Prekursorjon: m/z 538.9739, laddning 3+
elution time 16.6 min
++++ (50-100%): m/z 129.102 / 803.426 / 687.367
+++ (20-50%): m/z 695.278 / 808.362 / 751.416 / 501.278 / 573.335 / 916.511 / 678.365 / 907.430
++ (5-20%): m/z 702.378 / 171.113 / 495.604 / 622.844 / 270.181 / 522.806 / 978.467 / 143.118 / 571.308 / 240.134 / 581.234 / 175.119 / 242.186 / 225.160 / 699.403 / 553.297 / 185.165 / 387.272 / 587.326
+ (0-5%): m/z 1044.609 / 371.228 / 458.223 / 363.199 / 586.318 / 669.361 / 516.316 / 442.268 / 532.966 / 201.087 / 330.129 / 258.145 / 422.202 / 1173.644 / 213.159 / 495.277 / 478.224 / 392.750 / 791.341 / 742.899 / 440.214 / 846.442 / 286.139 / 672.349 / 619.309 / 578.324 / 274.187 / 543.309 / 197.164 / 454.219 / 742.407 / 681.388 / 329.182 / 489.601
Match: IKEAEKITEGELVR, 99%
Molecular formula: C70H123N19O24
Calculated monoisotopic mass: 1613.8988 Da
Explained intensity: 56%
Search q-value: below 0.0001
What each peak is:
m/z 175.119: y1
m/z 185.165: int(LV-CO)
m/z 201.087: int(EA)
m/z 213.159: int(LV)
m/z 225.160: b2-NH3
m/z 240.134: int(KE-H2O)
m/z 242.186: b2
m/z 258.145: int(KE)
m/z 274.187: y2
m/z 329.182: int(KEA)
m/z 330.129: int(EAE)
m/z 371.228: b3
m/z 387.272: y3
m/z 442.268: b4
m/z 458.223: int(KEAE)
m/z 501.278: y13+++
m/z 516.316: y4
m/z 522.806: y9++
m/z 532.966: precursor-H2O+++
m/z 553.297: b5-H2O
m/z 571.308: b5
m/z 573.335: y5
m/z 578.324: y10-H2O++
m/z 587.326: y10++
m/z 622.844: y11++
m/z 678.365: y12-H2O++
m/z 681.388: b6-H2O
m/z 687.367: y12++
m/z 699.403: b6
m/z 702.378: y6
m/z 742.407: y13-H2O++
m/z 742.899: y13-NH3++
m/z 751.416: y13++
m/z 803.426: y7
m/z 916.511: y8
m/z 1044.609: y9
m/z 1173.644: y10
Probably mixed in: VAVLNCDSTR/2 at m/z 539.27, with b2 171.113, b3 270.181, y3 363.199, y4 478.224, y5 581.234, y6 695.278, y7 808.362, y8 907.430, y9 978.467

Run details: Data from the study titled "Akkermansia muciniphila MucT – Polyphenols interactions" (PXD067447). Biological source: Akkermansia muciniphila ATCC BAA-835. Experimental condition: strain: MucT (ATCC BAA-835); material: cells; medium: basal medium; treatment: vehicle control; time: 12 h. The proteins had been digested by trypsin. Instrument: Orbitrap Exploris 480 (fragmentation by HCD).